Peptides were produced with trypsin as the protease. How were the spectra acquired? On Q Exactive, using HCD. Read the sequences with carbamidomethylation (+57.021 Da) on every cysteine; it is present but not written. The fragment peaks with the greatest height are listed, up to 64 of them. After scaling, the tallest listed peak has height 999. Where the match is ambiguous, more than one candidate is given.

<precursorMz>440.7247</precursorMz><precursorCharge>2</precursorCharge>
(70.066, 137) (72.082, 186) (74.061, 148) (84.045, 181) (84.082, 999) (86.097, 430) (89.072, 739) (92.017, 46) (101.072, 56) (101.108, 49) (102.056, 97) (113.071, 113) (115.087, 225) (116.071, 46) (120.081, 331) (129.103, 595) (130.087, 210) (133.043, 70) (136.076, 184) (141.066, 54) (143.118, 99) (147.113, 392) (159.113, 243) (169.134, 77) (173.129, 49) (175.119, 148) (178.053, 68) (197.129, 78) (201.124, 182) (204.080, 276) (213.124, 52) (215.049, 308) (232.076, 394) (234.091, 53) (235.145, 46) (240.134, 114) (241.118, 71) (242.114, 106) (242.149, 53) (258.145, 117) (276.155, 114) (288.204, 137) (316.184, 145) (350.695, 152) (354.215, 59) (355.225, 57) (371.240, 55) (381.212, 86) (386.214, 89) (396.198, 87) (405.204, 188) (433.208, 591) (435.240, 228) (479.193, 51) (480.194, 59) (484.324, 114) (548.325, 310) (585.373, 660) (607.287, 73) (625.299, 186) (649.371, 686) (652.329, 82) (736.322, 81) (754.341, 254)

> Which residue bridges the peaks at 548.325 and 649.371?
Measured gap 101.046 versus residue mass 101.048: a match to threonine (T).

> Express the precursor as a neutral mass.
The m/z less the proton mass (1.00728), all multiplied by 2, is 879.435 Da.

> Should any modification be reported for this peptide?
Yes, the following: oxidation on M5.

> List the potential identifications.
- ACTIM[Oxidation]LR - 0.99

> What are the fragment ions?
175.119 = y1, 288.204 = y2, 435.240 = y3, 548.325 = y4, 649.371 = y5, 405.204 = y6 2+, 232.076 = b2, 371.240 = y3-CH4SO, 484.324 = y4-CH4SO, 585.373 = y5-CH4SO, 316.184 = y5-H2O 2+, 396.198 = y6-H2O 2+, 204.080 = a2, 74.061 = immonium T, 86.097 = immonium L/I, 133.043 = immonium C(cam)

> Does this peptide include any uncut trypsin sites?
No site was missed.